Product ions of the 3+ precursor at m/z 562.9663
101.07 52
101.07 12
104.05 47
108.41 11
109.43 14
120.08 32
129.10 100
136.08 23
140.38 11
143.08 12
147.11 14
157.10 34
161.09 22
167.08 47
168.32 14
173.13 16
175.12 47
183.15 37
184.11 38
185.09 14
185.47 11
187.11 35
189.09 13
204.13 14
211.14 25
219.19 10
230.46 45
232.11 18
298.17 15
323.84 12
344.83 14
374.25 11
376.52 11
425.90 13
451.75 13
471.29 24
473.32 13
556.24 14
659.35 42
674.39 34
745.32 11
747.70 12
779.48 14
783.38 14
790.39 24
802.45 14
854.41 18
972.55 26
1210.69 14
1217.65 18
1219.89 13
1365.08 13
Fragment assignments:
a1 101.07
M immonium 104.05
y1 175.12
a2 232.11
int(PLS) 298.17
y3 374.25
y4 473.32
y6 674.39
y7 802.45
y9 972.55
y12 1217.65
Best candidate: QMPLSSAGLQNSVAKR
Confidence: 90%
PTMs: none; Elemental formula: C70H123N23O23S; Bonds covered: 7 of 15; Protein match: MAP7 domain-containing protein 3 (MAP7D3, Q8IWC1); Organism: Homo sapiens; Precursor neutral mass: 1685.877 Da; Residues the ladder does not order: Q1-L4, S5-A7, G8-L9, N11-S12, A14-K15

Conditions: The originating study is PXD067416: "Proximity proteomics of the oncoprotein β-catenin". The sample was obtained from Homo sapiens. Recorded for this sample: strain: HEK293T; material: cells, streptavidin pull-down of biotinylated proteins; treatment: biotin; dose: 500 µM biotin; time: 0.5 h biotin labelling; medium: DMEM with 10% fetal bovine serum. Digestion of the proteins employed trypsin. Instrument used: LTQ Orbitrap Velos. Fragmentation used: HCD.